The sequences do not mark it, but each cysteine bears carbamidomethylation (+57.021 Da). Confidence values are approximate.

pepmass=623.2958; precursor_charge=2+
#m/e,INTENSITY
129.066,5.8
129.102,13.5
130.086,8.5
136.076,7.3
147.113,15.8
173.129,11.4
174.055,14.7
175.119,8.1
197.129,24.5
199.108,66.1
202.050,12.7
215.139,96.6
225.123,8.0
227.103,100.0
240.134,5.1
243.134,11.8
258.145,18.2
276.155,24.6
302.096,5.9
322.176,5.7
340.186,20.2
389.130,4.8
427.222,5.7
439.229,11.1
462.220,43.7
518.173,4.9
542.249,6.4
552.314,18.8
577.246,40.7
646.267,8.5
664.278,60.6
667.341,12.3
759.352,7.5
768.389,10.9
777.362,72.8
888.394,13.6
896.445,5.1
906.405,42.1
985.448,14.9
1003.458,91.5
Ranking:
- ELPELSN[+0.9840]GEEK (prob. 0.99)
Elemental formula: C52H84N12O23 | Mass error: -0.1 ppm | Intensity explained: 84% | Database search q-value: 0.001 | Protein: Protein phosphatase 1B (LOC118275876, A0A2H1V8M8) | Protein positions: 107-117 | Measured neutral mass: 1244.577 Da | Residues whose order the peaks leave open: E1-L2, G8-E9
Annotated peaks: y1 +K (147.113) | y2 +E (276.155) | y4 +GE (462.220) | y5 +N[+0.9840] (577.246) | y6 +S (664.278) | y7 +L (777.362) | y8 +E (906.405) | y9 +P (1003.458) | b2 +EL (243.134) | b3 +P (340.186) | y1-H2O (129.102) | y1-NH3 (130.086) | y2-H2O (258.145) | y6-H2O (646.267) | y7-H2O (759.352) | y8-H2O (888.394) | y9-H2O (985.448) | b2-H2O (225.123) | b3-H2O (322.176) | a2 (215.139) | internal PE-CO (199.108) | internal PE (227.103) | internal N[+0.9840]GE (302.096) | internal SN[+0.9840]GE (389.130) | internal PELS (427.222) | internal PELSN[+0.9840] (542.249)

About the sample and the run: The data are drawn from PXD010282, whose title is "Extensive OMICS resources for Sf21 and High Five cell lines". Organisms in this study: Spodoptera frugiperda and Trichoplusia ni. Sample conditions: strain: Sf21; material: cells; extract: tryptic peptides, high pH reversed-phase prefractionated; method: MaxQuant Andromeda peak list, HCD FTMS. Cleavage enzyme: trypsin. These are deconvoluted peaks, so an ion of higher charge, the precursor included, can appear at its 1+ m/z.